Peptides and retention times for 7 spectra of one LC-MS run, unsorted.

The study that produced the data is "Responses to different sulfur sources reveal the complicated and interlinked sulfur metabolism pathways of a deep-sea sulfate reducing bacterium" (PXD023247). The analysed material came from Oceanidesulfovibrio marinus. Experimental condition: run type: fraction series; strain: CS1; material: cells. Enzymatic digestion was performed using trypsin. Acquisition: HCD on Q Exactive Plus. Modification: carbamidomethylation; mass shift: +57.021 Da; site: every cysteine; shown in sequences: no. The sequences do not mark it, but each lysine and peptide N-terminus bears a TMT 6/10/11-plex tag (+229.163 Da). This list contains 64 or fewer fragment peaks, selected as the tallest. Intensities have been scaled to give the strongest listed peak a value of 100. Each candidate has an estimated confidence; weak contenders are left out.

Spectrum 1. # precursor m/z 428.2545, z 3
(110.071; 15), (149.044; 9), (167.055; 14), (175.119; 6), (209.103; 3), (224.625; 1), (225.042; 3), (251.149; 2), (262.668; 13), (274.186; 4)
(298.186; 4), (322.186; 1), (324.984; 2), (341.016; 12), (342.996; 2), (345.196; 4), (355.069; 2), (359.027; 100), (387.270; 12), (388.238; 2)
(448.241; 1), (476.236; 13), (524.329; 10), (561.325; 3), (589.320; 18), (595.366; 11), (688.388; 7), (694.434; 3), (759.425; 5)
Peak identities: 175.119 -> y1 +R, 274.186 -> y2 +V, 387.270 -> y3 +L, 524.329 -> y4 +H, 262.668 -> y4^2, 595.366 -> y5 +A, 298.186 -> y5^2, 694.434 -> y6 +V, 345.196 -> b1 +D, 476.236 -> b2 +M, 589.320 -> b3 +L, 688.388 -> b4 +V, 759.425 -> b5 +A, 448.241 -> a2, 561.325 -> a3, 209.103 -> internal-AH, 251.149 -> internal-HL, 322.186 -> internal-AHL, 110.071 -> Imm-H
Top hit: DMLVAHLVR
Est. probability: 0.99
Other contenders: -
Retention time: 34.7 min

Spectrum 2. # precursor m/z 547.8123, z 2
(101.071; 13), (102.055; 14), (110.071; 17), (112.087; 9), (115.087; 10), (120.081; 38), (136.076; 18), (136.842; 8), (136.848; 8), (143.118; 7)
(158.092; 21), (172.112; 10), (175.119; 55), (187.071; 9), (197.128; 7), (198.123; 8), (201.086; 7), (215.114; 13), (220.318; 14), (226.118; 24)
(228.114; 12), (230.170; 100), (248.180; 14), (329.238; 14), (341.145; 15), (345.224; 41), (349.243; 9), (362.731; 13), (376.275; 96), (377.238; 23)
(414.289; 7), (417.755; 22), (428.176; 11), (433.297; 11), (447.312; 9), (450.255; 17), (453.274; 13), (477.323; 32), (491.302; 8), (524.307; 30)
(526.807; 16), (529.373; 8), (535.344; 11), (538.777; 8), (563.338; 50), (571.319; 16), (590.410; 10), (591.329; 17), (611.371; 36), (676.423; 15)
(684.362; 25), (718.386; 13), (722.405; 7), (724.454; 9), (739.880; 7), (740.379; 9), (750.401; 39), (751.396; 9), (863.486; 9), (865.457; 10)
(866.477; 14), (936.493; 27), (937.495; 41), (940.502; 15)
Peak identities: 175.119 -> y1 +R, 345.224 -> y3 +LG, 571.319 -> y5 +PE, 718.386 -> y6 +F, 377.238 -> b1 +F, 524.307 -> b2 +F, 750.401 -> b4 +PE, 863.486 -> b5 +L, 158.092 -> y1-NH3, 215.114 -> y2-NH3, 349.243 -> a1, 722.405 -> a4, 102.055 -> Imm-E, 112.087 -> Imm-R-NH3, 120.081 -> Imm-F, 230.170 -> cleaved tag
Top hit: FFPELGR
Est. probability: 0.99
Other contenders: -
Retention time: 43.7 min

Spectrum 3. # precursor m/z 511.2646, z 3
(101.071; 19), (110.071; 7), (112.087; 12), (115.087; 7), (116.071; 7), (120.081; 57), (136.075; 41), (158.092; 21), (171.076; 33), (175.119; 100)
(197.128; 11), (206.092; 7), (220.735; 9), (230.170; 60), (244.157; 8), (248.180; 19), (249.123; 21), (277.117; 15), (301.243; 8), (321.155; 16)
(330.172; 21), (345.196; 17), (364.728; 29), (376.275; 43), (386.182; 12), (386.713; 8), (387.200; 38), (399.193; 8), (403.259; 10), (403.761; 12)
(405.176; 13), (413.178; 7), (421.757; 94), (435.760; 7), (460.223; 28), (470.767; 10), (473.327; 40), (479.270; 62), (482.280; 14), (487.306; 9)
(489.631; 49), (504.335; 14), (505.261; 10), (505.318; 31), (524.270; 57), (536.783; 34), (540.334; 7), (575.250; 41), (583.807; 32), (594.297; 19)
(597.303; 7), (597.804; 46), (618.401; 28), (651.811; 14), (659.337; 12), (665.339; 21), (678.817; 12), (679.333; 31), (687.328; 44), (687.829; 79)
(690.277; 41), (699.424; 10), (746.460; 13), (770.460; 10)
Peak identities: 175.119 -> y1 +R, 421.757 -> y4^2 +KFY, 479.270 -> y5^2 +D, 536.783 -> y6^2 +D, 594.297 -> y7^2 +D, 345.196 -> b1 +D, 460.223 -> b2 +D, 575.250 -> b3 +D, 690.277 -> b4 +D, 524.270 -> b5^2 +K, 597.804 -> b6^2 +F, 679.333 -> b7^2 +Y, 158.092 -> y1-NH3, 321.155 -> y2-NH3, 505.261 -> parent-H2O^3, 112.087 -> Imm-R-NH3, 120.081 -> Imm-F, 136.075 -> Imm-Y, 230.170 -> cleaved tag
Top hit: DDDDKFYR
Est. probability: 0.99
Other contenders: -
Retention time: 19.3 min

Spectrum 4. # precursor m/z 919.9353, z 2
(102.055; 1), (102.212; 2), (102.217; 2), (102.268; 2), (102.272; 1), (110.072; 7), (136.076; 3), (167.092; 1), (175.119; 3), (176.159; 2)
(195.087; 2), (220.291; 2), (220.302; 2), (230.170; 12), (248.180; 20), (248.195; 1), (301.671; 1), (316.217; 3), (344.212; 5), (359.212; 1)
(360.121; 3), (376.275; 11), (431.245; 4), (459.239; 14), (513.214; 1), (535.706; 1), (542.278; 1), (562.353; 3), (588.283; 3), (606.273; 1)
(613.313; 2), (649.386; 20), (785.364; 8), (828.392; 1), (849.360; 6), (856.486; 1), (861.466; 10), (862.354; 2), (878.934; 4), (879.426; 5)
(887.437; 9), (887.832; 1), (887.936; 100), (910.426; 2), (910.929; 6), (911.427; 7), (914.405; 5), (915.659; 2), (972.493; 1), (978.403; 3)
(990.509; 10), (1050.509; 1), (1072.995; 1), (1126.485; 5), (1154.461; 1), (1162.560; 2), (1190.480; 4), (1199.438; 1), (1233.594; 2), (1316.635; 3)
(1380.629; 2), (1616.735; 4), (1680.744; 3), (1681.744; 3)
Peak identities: 376.275 -> y1 +K, 562.353 -> y2 +W, 649.386 -> y3 +S, 861.466 -> y5 +PD, 990.509 -> y6 +E, 1162.560 -> y8 +GD, 1233.594 -> y9 +A, 1380.629 -> y10 +M(ox), 344.212 -> b1 +N, 459.239 -> b2 +D, 606.273 -> b3 +M(ox), 849.360 -> b6 +AGD, 978.403 -> b7 +E, 1190.480 -> b9 +PD, 972.493 -> y6-H2O, 1316.635 -> y10-CH4SO, 542.278 -> b3-CH4SO, 613.313 -> b4-CH4SO, 785.364 -> b6-CH4SO, 914.405 -> b7-CH4SO, 1126.485 -> b9-CH4SO, 316.217 -> a1, 431.245 -> a2, 887.936 -> parent-CH4SO^2, 910.929 -> parent-H2O^2, 911.427 -> parent-NH3^2, 102.055 -> Imm-E, 230.170 -> cleaved tag
Top hit: NDM(ox)AGDEPDSWK
Est. probability: 0.99
Other contenders: -
Retention time: 26.0 min

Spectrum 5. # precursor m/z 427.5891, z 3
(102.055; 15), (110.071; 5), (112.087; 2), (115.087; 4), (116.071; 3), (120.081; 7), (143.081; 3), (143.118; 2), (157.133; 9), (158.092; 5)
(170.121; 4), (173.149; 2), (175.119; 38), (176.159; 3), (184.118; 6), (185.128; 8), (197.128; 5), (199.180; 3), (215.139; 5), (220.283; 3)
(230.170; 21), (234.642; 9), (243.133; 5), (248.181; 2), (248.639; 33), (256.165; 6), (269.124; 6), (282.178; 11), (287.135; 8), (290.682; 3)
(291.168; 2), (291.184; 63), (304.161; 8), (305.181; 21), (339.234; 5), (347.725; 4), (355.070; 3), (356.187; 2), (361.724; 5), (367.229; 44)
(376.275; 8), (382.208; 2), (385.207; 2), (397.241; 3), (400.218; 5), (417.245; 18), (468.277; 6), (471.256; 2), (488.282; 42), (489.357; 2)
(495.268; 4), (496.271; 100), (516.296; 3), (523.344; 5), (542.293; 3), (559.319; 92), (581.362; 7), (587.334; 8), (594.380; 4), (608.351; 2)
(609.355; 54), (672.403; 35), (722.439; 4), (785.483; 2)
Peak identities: 175.119 -> y1 +R, 304.161 -> y2 +E, 417.245 -> y3 +L, 488.282 -> y4 +A, 559.319 -> y5 +A, 672.403 -> y6 +I, 785.483 -> y7 +I, 367.229 -> b1 +H, 184.118 -> b1^2, 496.271 -> b2 +E, 248.639 -> b2^2, 609.355 -> b3 +I, 305.181 -> b3^2, 722.439 -> b4 +I, 361.724 -> b4^2, 397.241 -> b5^2 +A, 158.092 -> y1-NH3, 287.135 -> y2-NH3, 400.218 -> y3-NH3, 471.256 -> y4-NH3, 542.293 -> y5-NH3, 339.234 -> a1, 468.277 -> a2, 581.362 -> a3, 115.087 -> internal-AA-CO, 143.081 -> internal-AA, 157.133 -> internal-IA-CO, 185.128 -> internal-IA, 215.139 -> internal-EI-CO, 243.133 -> internal-EI, 256.165 -> internal-IAA, 385.207 -> internal-AALE, 102.055 -> Imm-E, 110.071 -> Imm-H, 112.087 -> Imm-R-NH3, 230.170 -> cleaved tag
Top hit: HEIIAALER
Est. probability: 0.99
Other contenders: -
Retention time: 28.7 min

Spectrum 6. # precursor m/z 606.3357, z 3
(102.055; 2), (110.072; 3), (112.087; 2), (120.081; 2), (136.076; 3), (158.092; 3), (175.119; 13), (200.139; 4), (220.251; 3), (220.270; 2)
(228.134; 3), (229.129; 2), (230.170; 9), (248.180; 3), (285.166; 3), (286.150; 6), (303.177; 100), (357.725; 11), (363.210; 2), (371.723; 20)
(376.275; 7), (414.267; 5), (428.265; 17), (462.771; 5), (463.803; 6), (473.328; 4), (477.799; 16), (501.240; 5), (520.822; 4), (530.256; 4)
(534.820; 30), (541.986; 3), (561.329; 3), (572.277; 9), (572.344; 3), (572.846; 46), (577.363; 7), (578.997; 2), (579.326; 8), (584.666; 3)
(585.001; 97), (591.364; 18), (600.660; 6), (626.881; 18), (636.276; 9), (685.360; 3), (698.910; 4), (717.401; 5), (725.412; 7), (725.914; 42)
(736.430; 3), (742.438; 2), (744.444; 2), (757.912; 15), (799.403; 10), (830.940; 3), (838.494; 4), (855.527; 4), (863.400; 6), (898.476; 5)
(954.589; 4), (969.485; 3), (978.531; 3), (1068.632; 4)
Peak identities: 175.119 -> y1 +R, 303.177 -> y2 +Q, 636.276 -> y5 +AM(ox)D, 863.400 -> y7 +NL, 742.438 -> b4, 371.723 -> b4^2, 855.527 -> b5 +L, 428.265 -> b5^2, 954.589 -> b6 +V, 477.799 -> b6^2, 1068.632 -> b7 +N, 534.820 -> b7^2, 591.364 -> b8^2 +L, 626.881 -> b9^2 +A, 757.912 -> b11^2 +M(ox)D, 158.092 -> y1-NH3, 285.166 -> y2-H2O, 286.150 -> y2-NH3, 501.240 -> y4-CH4SO, 572.277 -> y5-CH4SO, 685.360 -> y6-CH4SO, 799.403 -> y7-CH4SO, 898.476 -> y8-CH4SO, 725.412 -> b4-NH3, 363.210 -> b4-NH3^2, 838.494 -> b5-NH3, 585.001 -> parent-CH4SO^3, 600.660 -> parent-NH3^3, 200.139 -> internal-IN-CO, 228.134 -> internal-IN, 102.055 -> Imm-E, 112.087 -> Imm-R-NH3, 230.170 -> cleaved tag
Top hit: RINELVNLAM(ox)DQR
Est. probability: 0.99
Other contenders: -
Retention time: 33.7 min

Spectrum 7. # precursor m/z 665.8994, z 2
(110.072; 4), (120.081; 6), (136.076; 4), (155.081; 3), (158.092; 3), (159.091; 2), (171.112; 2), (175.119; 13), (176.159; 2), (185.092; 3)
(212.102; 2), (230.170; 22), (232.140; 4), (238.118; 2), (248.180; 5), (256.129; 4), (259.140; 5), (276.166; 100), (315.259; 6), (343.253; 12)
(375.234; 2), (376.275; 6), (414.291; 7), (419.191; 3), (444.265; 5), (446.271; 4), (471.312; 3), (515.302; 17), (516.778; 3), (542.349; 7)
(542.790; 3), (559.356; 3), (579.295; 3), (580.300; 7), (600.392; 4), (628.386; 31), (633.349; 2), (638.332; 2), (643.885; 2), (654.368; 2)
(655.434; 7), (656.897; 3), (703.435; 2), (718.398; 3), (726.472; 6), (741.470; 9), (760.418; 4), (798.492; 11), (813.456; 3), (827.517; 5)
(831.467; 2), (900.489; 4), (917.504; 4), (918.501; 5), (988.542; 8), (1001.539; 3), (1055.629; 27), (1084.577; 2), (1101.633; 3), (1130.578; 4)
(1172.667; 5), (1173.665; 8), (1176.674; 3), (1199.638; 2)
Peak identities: 175.119 -> y1 +R, 276.166 -> y2 +T, 917.504 -> y9, 988.542 -> y10 +A, 343.253 -> b1 +L, 414.291 -> b2 +A, 471.312 -> b3 +G, 542.349 -> b4 +A, 655.434 -> b5 +L, 726.472 -> b6 +A, 827.517 -> b7 +T, 1055.629 -> b9 +LD, 158.092 -> y1-NH3, 259.140 -> y2-NH3, 315.259 -> a1, 656.897 -> parent-H2O^2, 230.170 -> cleaved tag, 918.501 -> y9 13C
Top hit: LAGALATLDTR
Est. probability: 0.99
Other contenders: -
Retention time: 41.8 min